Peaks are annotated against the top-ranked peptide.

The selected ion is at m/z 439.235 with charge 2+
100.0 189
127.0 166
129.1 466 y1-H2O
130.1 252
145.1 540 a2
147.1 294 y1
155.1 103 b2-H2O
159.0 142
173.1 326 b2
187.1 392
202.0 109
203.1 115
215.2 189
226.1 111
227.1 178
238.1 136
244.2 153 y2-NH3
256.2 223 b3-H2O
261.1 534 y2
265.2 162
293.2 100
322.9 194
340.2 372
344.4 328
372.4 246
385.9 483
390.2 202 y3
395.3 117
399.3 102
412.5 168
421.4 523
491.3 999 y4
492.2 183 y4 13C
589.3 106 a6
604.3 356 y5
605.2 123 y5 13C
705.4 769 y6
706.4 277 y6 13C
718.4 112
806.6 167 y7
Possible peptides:
#1 ATTITENK: 99%
Calculated monoisotopic mass: 876.4553 Da | Matched intensity: 54% | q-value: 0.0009 | Protein match: Endo-1,4-beta-xylanase (Ccel_0750, B8I7X1) | Position in protein: 27-34 | Organism: Ruminiclostridium cellulolyticum | Observed mass: 876.455 Da | Peptide ends: one end was not made by the enzyme | Order taken from the database: none

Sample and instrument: A four-species synthetic wetland community (cellulolytic fermenter, sulfate reducer, hydrogenotrophic and acetoclastic methanogens) was grown on cellulose for 7 days, with or without daily sulfate addition, to study cross-feeding and the response to sulfate intrusion. Sample details: organism: Ruminiclostridium cellulolyticum + Desulfovibrio vulgaris + Methanospirillum hungatei + Methanosaeta concilii; strain: H10 + Hildenborough + JF-1 + GP6; material: cells (quad-culture cell pellet); medium: modified VM medium with 10 g/L cellulose. Protease for the digest: trypsin. The measurements used LTQ Orbitrap Elite as the mass spectrometer and HCD for fragmentation. Low-resolution MS/MS; allow 0.5 m/z on fragment masses.